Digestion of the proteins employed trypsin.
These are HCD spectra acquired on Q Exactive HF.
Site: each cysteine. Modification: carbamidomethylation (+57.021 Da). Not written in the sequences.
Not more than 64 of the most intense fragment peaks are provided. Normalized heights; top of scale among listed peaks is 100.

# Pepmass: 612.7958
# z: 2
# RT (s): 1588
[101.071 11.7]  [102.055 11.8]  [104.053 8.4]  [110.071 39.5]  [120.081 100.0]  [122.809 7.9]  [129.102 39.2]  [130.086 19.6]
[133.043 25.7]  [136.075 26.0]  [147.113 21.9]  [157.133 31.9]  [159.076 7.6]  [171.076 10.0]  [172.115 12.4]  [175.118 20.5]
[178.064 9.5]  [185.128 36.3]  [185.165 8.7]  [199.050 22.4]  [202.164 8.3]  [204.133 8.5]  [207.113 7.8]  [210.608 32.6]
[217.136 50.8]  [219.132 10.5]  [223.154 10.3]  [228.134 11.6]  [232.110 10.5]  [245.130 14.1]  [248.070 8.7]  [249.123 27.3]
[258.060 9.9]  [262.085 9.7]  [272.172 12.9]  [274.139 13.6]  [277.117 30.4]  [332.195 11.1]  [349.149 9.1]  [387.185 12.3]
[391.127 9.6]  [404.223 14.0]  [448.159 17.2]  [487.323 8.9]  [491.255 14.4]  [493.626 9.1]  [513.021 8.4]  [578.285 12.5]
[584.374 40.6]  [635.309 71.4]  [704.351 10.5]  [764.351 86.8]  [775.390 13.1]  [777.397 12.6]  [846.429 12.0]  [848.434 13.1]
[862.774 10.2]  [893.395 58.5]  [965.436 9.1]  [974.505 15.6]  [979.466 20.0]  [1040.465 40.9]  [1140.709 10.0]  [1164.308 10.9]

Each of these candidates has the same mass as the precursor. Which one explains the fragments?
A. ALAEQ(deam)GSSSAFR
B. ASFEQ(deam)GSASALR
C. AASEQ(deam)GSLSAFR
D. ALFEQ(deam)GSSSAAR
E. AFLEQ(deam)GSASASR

D, sequence ALFEQ(deam)GSSSAAR. Matched ions (b and y): 3 for A, 2 for B, 1 for C, 10 for D and 7 for E.

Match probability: 99%
Peaks accounted for:
102.06: imm(E)
120.08: imm(F)
157.13: a2
175.12: y1
185.13: b2
332.20: b3
404.22: y4
491.26: y5
578.29: y6
635.31: y7
764.35: y8
893.40: y9
1040.47: y10